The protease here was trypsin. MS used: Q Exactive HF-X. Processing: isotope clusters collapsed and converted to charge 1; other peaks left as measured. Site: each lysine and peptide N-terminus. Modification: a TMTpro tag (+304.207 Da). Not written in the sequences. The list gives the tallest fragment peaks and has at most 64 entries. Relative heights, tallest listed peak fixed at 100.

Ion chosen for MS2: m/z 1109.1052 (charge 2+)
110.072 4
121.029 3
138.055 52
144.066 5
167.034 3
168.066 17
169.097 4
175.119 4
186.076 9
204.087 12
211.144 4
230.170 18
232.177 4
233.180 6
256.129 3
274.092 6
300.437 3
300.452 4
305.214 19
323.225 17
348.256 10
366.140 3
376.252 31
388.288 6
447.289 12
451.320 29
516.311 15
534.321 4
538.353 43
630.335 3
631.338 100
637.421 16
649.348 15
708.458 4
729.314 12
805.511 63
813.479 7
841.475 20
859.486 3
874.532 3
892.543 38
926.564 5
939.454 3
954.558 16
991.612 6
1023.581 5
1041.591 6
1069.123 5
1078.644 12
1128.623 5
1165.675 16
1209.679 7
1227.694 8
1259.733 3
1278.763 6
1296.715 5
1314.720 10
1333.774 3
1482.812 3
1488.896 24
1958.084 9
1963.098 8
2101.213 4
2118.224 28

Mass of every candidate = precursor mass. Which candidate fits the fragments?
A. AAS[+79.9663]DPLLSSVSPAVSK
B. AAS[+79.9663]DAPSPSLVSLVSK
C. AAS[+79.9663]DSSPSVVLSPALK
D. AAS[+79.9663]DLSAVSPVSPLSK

A, that is, AAS[+79.9663]DPLLSSVSPAVSK. b and y ions matched: 15 for A, 7 for B, 5 for C and 6 for D.

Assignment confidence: 99%
Peak labels:
  631.338 b4-H3PO4
  805.511 y5
  538.353 y2
  892.543 y6
  376.252 b1
  451.320 y1
  1488.896 y12
  841.475 b6-H3PO4
  305.214 cleaved tag
  637.421 y3
  1165.675 y9
  954.558 b7-H3PO4
  516.311 b3-H3PO4
  447.289 b2
  1078.644 y8
  729.314 b4
  1314.720 b11-H3PO4
  348.256 a1
  1227.694 b10-H3PO4
  991.612 y7
  1278.763 y10
  1041.591 b8-H3PO4
  1128.623 b9-H3PO4
  169.097 int PA
  211.144 int PL
  708.458 y4
  874.532 y6-H2O
  256.129 int SPA
  939.454 b6
  1482.812 b13-H3PO4